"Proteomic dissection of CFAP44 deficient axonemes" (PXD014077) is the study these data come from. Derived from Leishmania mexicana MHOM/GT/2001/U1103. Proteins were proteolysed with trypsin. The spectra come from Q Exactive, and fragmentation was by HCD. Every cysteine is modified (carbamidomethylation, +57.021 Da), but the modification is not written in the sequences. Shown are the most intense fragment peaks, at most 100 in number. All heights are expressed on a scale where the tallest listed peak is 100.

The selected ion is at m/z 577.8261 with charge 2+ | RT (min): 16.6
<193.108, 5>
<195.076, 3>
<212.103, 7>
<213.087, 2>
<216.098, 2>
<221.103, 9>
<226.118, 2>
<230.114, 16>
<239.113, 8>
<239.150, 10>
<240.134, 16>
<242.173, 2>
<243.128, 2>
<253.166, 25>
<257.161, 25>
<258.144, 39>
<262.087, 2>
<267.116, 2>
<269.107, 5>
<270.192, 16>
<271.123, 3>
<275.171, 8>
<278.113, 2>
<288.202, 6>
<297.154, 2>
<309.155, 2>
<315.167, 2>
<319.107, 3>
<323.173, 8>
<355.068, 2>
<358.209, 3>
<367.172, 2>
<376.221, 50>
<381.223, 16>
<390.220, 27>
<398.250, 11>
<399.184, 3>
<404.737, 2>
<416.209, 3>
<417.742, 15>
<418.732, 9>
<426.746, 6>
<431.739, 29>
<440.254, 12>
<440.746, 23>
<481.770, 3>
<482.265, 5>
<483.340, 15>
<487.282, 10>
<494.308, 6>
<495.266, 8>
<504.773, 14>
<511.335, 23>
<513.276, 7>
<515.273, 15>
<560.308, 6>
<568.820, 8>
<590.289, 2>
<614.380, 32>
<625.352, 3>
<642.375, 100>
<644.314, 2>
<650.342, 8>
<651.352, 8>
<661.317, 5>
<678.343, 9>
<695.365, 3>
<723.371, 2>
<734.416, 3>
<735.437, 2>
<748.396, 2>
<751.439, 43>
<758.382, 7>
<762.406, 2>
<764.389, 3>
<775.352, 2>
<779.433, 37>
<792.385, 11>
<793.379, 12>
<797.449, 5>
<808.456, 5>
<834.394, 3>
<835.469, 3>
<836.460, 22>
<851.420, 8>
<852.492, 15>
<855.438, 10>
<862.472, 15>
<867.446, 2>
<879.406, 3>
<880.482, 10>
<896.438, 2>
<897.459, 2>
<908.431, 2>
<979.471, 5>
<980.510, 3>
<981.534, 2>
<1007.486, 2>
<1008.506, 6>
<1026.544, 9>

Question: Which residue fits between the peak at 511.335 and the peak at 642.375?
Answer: The residue matching the gap of 131.040 is methionine (M), residue mass 131.040.

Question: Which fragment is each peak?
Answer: y2 +QK at 275.171; y3 +T at 376.221; y4 +H at 513.276; y5 +M at 644.314; b2 +LR at 270.192; b3 +Q at 398.250; b4 +L at 511.335; b5 +M at 642.375; b6 +H at 779.433; b6++ at 390.220; b7 +T at 880.482; b7++ at 440.746; b8++ +Q at 504.773; y2-H2O at 257.161; y2-NH3 at 258.144; y3-H2O at 358.209; y4-H2O at 495.266; y7-H2O at 867.446; b2-NH3 at 253.166; b3-NH3 at 381.223; b4-NH3 at 494.308; b5-NH3 at 625.352; b6-NH3 at 762.406; b7-H2O at 862.472; b7-H2O++ at 431.739; a4 at 483.340; a5 at 614.380; a6 at 751.439; a7 at 852.492; parent-H2O++ at 568.820; TQ-H2O internal at 212.103; HT-H2O internal at 221.103; TQ internal at 230.114; HT internal at 239.113; MH internal at 269.107; HTQ internal at 367.172

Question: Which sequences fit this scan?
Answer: LRQLMHTQK
ID confidence: confident, 99%
Competing matches: none